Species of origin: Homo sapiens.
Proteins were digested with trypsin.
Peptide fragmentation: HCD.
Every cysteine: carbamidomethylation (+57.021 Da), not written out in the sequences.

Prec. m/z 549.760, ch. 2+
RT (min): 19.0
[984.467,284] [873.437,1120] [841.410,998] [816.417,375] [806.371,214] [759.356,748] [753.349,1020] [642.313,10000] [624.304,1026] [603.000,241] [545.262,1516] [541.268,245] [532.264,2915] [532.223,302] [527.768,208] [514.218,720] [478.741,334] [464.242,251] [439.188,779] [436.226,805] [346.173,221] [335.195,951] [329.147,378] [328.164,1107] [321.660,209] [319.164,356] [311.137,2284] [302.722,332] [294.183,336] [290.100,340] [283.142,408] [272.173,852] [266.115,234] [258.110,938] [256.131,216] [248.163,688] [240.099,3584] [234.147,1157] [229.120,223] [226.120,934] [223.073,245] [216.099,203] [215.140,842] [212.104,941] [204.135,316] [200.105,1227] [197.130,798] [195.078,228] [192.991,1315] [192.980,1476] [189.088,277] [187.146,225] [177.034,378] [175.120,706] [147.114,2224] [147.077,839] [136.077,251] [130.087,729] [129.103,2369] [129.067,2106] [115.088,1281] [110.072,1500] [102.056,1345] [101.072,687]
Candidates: {"EQAQPPEN[+0.9840]GK": 0.99}
PTMs: deamidation on N8
Formula: C45H71N13O19
Intensity explained: 55%
Bond coverage: 7 of 9
From protein: Transforming acidic coiled-coil-containing protein 2 (TACC2, O95359)
Residues: 847-856
Measured neutral mass: 1097.505 Da
Order not shown by the fragments: E1-Q2, P6-E7
Fragment ions:
147.114  y1
204.135  y2
319.164  y3
545.262  y5
642.313  y6
321.660  y6^2
841.410  y8
258.110  b2
329.147  b3
129.103  y1-18
130.087  y1-17
624.304  y6-18
753.349  y7-17
240.099  b2-18
311.137  b3-18
102.056  a1
200.105  QA internal
226.120  QP internal
328.164  QAQ internal
439.188  PPEN[+0.9840] internal
101.072  Q immonium